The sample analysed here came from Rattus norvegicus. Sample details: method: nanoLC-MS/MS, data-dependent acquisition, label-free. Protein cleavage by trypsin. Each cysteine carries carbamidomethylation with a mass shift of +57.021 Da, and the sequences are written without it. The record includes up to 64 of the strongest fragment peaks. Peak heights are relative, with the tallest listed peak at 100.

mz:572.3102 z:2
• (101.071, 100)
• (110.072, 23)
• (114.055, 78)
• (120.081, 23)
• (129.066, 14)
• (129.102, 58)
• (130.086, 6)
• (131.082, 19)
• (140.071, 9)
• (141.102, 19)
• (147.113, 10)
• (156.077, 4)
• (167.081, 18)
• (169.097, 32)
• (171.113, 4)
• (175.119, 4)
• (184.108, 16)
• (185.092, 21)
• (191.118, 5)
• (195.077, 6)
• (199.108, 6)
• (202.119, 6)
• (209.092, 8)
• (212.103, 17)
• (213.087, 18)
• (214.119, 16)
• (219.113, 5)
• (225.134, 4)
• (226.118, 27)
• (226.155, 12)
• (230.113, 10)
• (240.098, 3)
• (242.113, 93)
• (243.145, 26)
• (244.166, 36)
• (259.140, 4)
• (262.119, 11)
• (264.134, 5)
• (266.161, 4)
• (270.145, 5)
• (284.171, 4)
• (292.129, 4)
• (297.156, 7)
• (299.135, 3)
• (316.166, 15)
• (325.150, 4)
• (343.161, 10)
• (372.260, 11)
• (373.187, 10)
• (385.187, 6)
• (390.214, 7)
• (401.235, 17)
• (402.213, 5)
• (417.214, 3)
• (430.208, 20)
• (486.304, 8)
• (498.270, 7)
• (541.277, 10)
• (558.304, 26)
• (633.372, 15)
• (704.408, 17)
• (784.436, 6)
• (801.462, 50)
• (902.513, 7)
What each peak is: 101.07: imm(Q), 114.06: b(1), 120.08: imm(F), 129.10: y(1)-H2O, 130.09: y(1)-NH3, 147.11: y(1), 214.12: a(2), 226.16: y(2)-H2O, 242.11: b(2), 244.17: y(2), 270.15: int(TPA), 316.17: int(PAF), 325.15: b(3)-H2O, 343.16: b(3), 372.26: y(3), 390.21: int(FNK), 401.24: y(7) 2+, 417.21: int(TPAF), 430.21: int(PAFN), 486.30: y(4), 558.30: int(PAFNK), 633.37: y(5), 704.41: y(6), 784.44: y(7)-NH3, 801.46: y(7), 902.51: y(8)
Possible peptides:
1) (ac)-AQTPAFNKPK	secure, 99%
Modified residues: acetylation on the N-terminus
Calculated mass: 1142.6084 Da
Mass error: -2.2 ppm
Matched intensity: 62%
Protein: Adenosine deaminase (Ada, Q920P6)